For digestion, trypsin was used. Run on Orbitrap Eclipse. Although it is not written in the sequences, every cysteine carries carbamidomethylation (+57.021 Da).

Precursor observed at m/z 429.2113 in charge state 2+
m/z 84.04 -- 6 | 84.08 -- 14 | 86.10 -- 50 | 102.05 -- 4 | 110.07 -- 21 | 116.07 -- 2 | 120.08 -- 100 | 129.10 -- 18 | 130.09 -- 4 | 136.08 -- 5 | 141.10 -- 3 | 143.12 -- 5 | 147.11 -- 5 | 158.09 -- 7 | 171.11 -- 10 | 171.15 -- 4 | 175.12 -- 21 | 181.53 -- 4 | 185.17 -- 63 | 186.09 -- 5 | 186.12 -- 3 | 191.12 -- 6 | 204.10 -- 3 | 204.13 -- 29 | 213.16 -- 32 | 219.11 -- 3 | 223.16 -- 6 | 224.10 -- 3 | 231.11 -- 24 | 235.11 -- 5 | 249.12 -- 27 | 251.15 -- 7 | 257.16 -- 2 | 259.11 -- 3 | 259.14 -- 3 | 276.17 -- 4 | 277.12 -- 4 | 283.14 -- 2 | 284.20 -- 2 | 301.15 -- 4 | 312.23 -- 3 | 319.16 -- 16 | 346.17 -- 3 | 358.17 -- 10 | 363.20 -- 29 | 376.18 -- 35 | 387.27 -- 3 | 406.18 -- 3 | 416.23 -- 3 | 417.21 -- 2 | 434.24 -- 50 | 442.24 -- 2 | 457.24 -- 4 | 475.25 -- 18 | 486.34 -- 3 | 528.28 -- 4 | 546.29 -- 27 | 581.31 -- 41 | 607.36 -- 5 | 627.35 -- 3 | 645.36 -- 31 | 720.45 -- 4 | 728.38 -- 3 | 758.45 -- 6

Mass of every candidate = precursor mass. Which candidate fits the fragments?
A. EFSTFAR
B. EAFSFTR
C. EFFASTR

The answer is C. Totals of matched b and y ions: 4 for A, 3 for B and 7 for C.

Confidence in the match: confident, 99%
Assignments:
84.04	E-18 immonium
102.05	a1
120.08	F immonium
158.09	y1-17
175.12	y1
249.12	a2
259.11	b2-18
259.14	y2-17
276.17	y2
277.12	b2
346.17	y3-17
363.20	y3
406.18	b3-18
416.23	y4-18
417.21	y4-17
434.24	y4
581.31	y5
728.38	y6